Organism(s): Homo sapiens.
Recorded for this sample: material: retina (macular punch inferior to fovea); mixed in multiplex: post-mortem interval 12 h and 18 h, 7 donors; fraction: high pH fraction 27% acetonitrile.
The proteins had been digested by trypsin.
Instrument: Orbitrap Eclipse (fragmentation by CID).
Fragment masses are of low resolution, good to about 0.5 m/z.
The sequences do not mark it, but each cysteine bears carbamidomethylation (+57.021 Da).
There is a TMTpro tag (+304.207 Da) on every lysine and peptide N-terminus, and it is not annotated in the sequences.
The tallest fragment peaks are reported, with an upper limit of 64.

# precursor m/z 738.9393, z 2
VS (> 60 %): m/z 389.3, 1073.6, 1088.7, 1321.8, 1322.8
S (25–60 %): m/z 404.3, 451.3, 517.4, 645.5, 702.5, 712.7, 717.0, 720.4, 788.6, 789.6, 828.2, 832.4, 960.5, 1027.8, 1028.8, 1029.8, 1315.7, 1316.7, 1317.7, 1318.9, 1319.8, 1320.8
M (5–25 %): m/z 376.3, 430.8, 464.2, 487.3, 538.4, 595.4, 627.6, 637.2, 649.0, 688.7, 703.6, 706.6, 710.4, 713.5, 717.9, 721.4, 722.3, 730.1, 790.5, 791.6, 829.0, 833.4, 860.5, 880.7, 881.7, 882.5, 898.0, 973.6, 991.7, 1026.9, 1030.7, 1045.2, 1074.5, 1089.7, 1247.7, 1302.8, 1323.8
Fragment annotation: b7 1088.7, y9 1073.6, y3 389.3, b1 404.3, y7 832.4, b3 645.5, y8 960.5, b2 517.4, b5 860.5, y9 iso1 1074.5, prec-H2O++ 730.1, b7 iso1 1089.7, a1 376.3, b6 973.6, y7 iso1 833.4, b9 1302.8
ID: VLQSQLDTLR
Assignment confidence: near certain, 99%
Competing matches: nothing close
PTMs: only the fixed ones | Molecular formula: C58[13C]7H114N16[15N]2O20 | Monoisotopic mass: 1475.8632 Da | Precursor mass error: +0.6 ppm | Bond coverage: 7 of 9 | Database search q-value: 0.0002 | Stretches of unproven order: S4-Q5, T8-L9